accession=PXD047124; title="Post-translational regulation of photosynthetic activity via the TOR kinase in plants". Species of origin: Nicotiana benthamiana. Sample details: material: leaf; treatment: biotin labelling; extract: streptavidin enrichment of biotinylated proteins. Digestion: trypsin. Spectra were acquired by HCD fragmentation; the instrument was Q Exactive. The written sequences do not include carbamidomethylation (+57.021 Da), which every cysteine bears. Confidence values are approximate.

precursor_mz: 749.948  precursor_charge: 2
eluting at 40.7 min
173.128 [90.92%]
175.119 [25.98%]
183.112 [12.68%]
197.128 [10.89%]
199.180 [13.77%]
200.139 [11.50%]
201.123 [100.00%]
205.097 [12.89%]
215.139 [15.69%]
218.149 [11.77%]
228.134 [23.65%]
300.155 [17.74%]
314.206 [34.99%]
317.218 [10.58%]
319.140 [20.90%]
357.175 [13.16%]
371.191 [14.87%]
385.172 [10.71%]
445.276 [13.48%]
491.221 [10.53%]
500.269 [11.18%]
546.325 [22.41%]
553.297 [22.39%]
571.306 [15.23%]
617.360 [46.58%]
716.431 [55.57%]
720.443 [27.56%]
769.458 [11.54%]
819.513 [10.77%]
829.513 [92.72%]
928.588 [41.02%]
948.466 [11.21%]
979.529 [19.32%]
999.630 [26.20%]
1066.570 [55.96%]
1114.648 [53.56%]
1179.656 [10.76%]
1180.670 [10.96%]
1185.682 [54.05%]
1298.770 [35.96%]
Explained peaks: y2 at 218.149; y3 at 317.218; y5 at 445.276; y6 at 546.325; y7 at 617.360; y8 at 716.431; y9 at 829.513; y10 at 928.588; y11 at 999.630; y12 at 1114.648; y13 at 1185.682; y14 at 1298.770; b2 at 201.123; b3 at 314.206; b5 at 500.269; b6 at 571.306; y2-18 at 200.139; b2-18 at 183.112; b6-18 at 553.297; a2 at 173.128; internal GAV at 228.134; internal LAD at 300.155; internal ADAV at 357.175; internal LADA at 371.191
First choice: TVLADAVIVATGAVAK
ID confidence: 0.99
Matched intensity: 75%
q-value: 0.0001
Precursor neutral mass: 1497.881 Da
Order taken from the database: T1-V2, G12-A13, A15-K16